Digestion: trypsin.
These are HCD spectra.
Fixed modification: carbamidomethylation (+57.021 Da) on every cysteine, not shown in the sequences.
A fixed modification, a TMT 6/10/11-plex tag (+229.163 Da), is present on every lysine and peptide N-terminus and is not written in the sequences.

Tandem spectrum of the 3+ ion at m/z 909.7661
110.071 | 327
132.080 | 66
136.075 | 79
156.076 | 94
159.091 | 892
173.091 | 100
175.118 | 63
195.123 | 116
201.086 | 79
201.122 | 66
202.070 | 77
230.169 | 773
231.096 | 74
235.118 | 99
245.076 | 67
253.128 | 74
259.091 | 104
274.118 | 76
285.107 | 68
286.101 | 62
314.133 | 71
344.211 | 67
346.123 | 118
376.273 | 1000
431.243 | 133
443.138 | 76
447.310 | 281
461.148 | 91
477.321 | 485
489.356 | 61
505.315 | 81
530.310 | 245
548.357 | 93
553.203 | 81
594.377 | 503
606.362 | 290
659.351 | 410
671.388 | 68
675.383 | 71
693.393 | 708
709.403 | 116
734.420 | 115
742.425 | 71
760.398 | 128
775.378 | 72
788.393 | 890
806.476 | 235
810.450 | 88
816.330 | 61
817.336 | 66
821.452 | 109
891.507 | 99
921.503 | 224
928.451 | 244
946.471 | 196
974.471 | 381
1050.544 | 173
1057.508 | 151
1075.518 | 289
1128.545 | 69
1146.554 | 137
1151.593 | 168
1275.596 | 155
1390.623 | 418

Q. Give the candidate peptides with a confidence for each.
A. NSVEEWTAEDWTEDLSETK, 99%

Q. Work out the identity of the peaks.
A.
- y1, 376.273
- imm(W), 159.091
- b5, 788.393
- whole tag, 230.169
- y4, 693.393
- y2, 477.321
- b10, 1390.623
- b4, 659.351
- b6, 974.471
- y3, 606.362
- b7, 1075.518
- b3, 530.310
- y5, 806.476
- y6, 921.503
- a6, 946.471
- y7, 1050.544
- y8, 1151.593
- b9, 1275.596
- b7-H2O, 1057.508
- b8, 1146.554
- b2, 431.243
- a5, 760.398
- int(TED), 346.123
- int(EE), 259.091
- int(TA), 173.091
- int(AE), 201.086
- int(TE), 231.096
- y4-H2O, 675.383
- b8-H2O, 1128.545
- int(ED), 245.076
- b1, 344.211
- int(LS), 201.122

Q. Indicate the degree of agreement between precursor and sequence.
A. The calculated m/z is 909.7728, so the error is -7.3 ppm.

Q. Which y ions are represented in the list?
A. y1, y2, y3, y4, y5, y6, y7 and y8.